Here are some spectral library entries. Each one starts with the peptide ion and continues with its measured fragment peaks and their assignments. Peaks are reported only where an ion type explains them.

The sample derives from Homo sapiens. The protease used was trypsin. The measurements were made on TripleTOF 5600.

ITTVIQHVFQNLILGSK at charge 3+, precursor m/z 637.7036
86.0956 = 100 imm L/I
187.1431 = 54 a2
201.1229 = 16 internal TV
215.1384 = 76 b2
234.1449 = 27 y2
291.1620 = 38 y3
302.1705 = 29 internal TTV
404.2460 = 60 y4
744.4549 = 27 y7
748.9319 = 84 y13²⁺
798.4821 = 18 y14²⁺
848.9872 = 71 y15²⁺
872.5096 = 49 y8
890.5034 = 19 y16-H2O²⁺
899.5133 = 38 y16²⁺
900.0118 = 49 y16²⁺+i
1019.5909 = 88 y9
1237.7252 = 12 y11-H2O
1383.7594 = 16 y12
Conf.: near certain, 99%

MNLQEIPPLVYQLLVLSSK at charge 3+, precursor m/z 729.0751
246.0844 = 61 b2
321.1711 = 81 y3
359.1758 = 22 b3
487.2266 = 26 b4
504.2754 = 25 internal LVYQ
533.3212 = 57 y5
570.3220 = 36 internal PPLVY
599.2494 = 28 b5-NH3
616.2790 = 52 b5
646.4144 = 100 y6
711.3568 = 28 b6-H2O
712.3367 = 74 b6-NH3
759.4865 = 55 y7
826.4063 = 36 b7
870.5458 = 30 y8-NH3
887.5578 = 85 y8
923.4556 = 28 b8
1036.5468 = 22 b9
1050.6304 = 80 y9
1149.6804 = 33 y10
1359.8102 = 25 y12
Conf.: near certain, 99%

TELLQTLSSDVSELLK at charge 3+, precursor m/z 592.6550
86.0951 = 29 imm L/I
231.0959 = 41 b2
260.2004 = 12 y2
344.1822 = 53 b3
373.2808 = 31 y3
439.2477 = 17 b4-H2O
457.2679 = 19 b4
589.3580 = 41 y5
668.3641 = 36 b6-H2O
686.3711 = 52 b6
688.4293 = 50 y6
799.4642 = 12 b7
803.4471 = 53 y7
890.4723 = 47 y8
959.5022 = 13 y9-H2O
977.5107 = 100 y9
Conf.: near certain, 99%

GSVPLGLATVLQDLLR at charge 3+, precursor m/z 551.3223
242.1484 = 10 internal GLA
244.1302 = 10 b3
436.2544 = 11 b5-H2O
516.3174 = 31 y4
606.3532 = 13 b7-H2O
627.3390 = 24 y5-NH3
644.3717 = 100 y5
695.4182 = 19 b8
695.9368 = 12 y13-H2O²⁺
704.9280 = 31 y13²⁺
757.4531 = 81 y6
796.4584 = 10 b9
856.5239 = 46 y7
940.5484 = 8 y8-NH3
957.5843 = 44 y8
1028.6156 = 19 y9
1181.7063 = 10 y11-NH3
1198.7106 = 36 y11
Conf.: near certain, 99%